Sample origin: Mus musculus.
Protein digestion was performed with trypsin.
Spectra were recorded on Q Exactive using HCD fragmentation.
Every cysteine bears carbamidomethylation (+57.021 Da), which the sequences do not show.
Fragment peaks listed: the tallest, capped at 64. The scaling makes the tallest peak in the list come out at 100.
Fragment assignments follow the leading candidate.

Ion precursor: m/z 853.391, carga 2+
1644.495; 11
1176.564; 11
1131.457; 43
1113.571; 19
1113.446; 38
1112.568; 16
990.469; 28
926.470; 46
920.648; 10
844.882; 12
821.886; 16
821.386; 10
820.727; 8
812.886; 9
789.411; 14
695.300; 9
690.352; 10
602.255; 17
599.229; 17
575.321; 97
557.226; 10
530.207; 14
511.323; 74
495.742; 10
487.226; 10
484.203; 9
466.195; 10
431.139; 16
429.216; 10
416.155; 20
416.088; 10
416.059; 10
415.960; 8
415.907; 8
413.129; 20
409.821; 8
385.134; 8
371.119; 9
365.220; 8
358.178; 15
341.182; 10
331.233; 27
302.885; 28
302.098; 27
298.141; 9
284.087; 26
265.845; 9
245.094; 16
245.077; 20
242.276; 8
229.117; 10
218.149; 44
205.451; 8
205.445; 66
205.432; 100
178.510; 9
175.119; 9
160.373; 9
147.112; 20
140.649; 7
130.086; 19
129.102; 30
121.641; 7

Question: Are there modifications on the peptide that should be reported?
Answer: Yes: deamidation on Q1 and oxidation on M12.

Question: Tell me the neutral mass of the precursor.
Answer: 1704.767 Da, found by subtracting 1.00728 from the m/z and multiplying the difference by 2.

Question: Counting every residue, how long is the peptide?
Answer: Residues: 15.

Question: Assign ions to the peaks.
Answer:
147.112	y1+
218.149	y2+
331.233	y3+
575.321	y5+
690.352	y6+
990.469	y8+
495.742	y8++
1176.564	y10+
302.098	b3+
431.139	b4+
530.207	b5+
1131.457	b10+
129.102	y1-H2O+
130.086	y1-NH3+
511.323	y5-CH4SO+
789.411	y7-CH4SO+
926.470	y8-CH4SO+
487.226	y8-NH3++
1112.568	y10-CH4SO+
284.087	b3-H2O+
413.129	b4-H2O+
599.229	b6-H2O+
1113.446	b10-H2O+
557.226	b10-H2O++
821.386	p-CH4SO++
844.882	p-NH3++
358.178	int. PM(+15.99)I
416.155	int. HYD
429.216	int. PM(+15.99)IA
821.886	p-CH4SO++ iso1
1113.571	y10-CH4SO+ iso1

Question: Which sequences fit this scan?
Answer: Q(+0.98)GDEVSVHYDPM(+15.99)IAK, 95%

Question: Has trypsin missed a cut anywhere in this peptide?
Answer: No site was missed.

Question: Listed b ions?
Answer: b3, b4, b5 and b10.

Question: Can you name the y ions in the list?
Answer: y1, y2, y3, y5, y6, y8 and y10.

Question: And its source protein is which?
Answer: Methylcrotonoyl-CoA carboxylase subunit alpha, mitochondrial (Mccc1, Q99MR8), residues 418 to 432.